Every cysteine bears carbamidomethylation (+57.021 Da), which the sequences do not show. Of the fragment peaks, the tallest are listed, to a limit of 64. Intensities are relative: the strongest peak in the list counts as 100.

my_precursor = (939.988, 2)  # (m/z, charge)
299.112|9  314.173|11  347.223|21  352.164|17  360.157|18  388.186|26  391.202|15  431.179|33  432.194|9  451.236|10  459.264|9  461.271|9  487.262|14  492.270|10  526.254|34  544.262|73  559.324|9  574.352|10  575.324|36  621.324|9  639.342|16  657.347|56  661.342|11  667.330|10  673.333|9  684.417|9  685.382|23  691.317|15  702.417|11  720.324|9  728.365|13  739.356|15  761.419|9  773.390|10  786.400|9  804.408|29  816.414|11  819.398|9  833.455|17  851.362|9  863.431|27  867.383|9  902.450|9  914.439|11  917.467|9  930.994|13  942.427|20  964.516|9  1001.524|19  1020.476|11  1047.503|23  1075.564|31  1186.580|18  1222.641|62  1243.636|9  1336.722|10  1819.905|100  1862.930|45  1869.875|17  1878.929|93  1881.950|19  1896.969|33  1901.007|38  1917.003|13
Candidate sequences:
* TEEALLFNQMQLNSLK: 99%
PTMs: none; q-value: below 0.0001; Protein's organism: Flavobacterium johnsoniae; Residues whose order the peaks leave open: T1-A4, N8-Q9, S14-K16
Annotated peaks: internal-EAL = 314.17; y3 = 347.22; b4 = 431.18; y4 = 461.27; b5-H2O = 526.25; b5 = 544.26; y5 = 574.35; b6-H2O = 639.34; b6 = 657.35; y6-H2O = 684.42; y6-NH3 = 685.38; y6 = 702.42; b7-H2O = 786.40; b7 = 804.41; y7-NH3 = 816.41; y7 = 833.46; parent-H2O²⁺ = 930.99; y9 = 1075.56; y10 = 1222.64

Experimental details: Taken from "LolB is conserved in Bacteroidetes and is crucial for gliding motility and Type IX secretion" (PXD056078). Material from Flavobacterium johnsoniae was analysed. The sample was digested using trypsin. The data come from timsTOF Pro.